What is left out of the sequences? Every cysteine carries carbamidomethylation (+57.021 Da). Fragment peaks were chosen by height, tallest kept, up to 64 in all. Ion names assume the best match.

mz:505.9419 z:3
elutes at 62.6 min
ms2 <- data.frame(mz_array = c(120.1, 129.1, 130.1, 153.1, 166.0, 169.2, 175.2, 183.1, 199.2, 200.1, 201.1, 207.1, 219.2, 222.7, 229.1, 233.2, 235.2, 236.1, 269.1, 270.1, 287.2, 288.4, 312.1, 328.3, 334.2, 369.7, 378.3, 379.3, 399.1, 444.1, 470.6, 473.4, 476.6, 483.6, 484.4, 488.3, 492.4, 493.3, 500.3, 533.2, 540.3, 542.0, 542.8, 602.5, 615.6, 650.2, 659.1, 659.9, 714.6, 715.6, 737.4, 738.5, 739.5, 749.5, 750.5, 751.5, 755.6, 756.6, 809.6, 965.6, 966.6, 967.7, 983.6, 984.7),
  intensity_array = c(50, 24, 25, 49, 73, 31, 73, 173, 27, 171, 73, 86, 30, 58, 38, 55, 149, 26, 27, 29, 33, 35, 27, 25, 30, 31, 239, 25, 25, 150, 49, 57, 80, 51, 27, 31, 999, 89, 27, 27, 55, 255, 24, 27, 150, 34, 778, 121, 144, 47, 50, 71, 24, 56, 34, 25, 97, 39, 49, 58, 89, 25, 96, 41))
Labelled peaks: 492.4 y(8)++ | 659.1 y(11)++ | 542.0 y(9)++ | 378.3 y(6)++ | 183.1 b(2)-NH3+ | 200.1 b(2)+ | 615.6 y(10)++ | 444.1 y(7)++ or y(3)+ | 755.6 y(6)+ | 983.6 y(8)+ | 966.6 y(8)-NH3+ | 476.6 y(12)-H2O+++ or y(12)-NH3+++ | 175.2 y(1)+ | 120.1 immonium F | 984.7 y(8)+ isotope | 756.6 y(6)+ isotope | 287.2 b(3)+ | 270.1 b(3)-NH3+ | 967.7 y(8)-NH3+ isotope
Best match: AQSFVPMPVDLRR
P(correct): 0.99
PTMs: none; Theoretical neutral mass: 1514.8028 Da; Precursor error: +0.7 ppm; Matched intensity: 62%; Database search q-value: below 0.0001; Protein match: Myosin H (TGME49_243250, A0A125YQD4); Protein positions: 1393-1405; Protein's organism: Toxoplasma gondii

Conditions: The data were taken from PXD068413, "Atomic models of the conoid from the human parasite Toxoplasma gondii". This one is from Toxoplasma gondii. Proteins were proteolysed with trypsin. The mass spectrometer used for acquisition was Orbitrap Eclipse. Fragment tolerance: 0.5 m/z.